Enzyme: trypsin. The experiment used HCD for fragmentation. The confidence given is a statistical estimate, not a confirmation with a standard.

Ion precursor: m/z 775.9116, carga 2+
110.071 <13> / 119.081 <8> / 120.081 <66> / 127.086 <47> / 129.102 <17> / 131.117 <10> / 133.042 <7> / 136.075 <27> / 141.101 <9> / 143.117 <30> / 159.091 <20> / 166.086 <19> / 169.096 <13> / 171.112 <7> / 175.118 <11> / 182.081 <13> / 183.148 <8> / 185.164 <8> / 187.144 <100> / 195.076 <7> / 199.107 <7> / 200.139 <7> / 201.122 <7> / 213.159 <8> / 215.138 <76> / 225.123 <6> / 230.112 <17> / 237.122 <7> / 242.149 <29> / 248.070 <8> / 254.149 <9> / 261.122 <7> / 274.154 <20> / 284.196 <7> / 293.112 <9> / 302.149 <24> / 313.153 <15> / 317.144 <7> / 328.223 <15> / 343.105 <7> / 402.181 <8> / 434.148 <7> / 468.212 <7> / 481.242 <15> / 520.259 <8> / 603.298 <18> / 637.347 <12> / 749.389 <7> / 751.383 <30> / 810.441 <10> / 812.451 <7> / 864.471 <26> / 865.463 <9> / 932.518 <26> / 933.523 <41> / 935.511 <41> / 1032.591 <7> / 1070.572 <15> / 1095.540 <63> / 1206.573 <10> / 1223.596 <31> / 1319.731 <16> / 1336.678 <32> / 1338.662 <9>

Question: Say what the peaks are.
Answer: 166.086 [y1 +F] | 313.153 [y2 +F] | 481.242 [y4 +PA] | 637.347 [y5 +R] | 751.383 [y6 +N] | 864.471 [y7 +L] | 935.511 [y8 +A] | 1095.540 [y9 +C[Carbamidomethyl]] | 1223.596 [y10 +Q] | 1336.678 [y11 +L] | 215.138 [b2 +TI] | 328.223 [b3 +L] | 1070.572 [b9] | 1206.573 [y10-NH3] | 187.144 [a2] | 141.101 [int(PA-CO)] | 169.096 [int(PA)] | 242.149 [int(LQ)] | 402.181 [int(LQC[Carbamidomethyl])] | 120.081 [imm. F] | 133.042 [imm. C(cam)]

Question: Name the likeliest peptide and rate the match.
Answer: TILQC[Carbamidomethyl]ALNRPAFF 0.99

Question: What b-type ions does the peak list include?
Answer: b2, b3 and b9.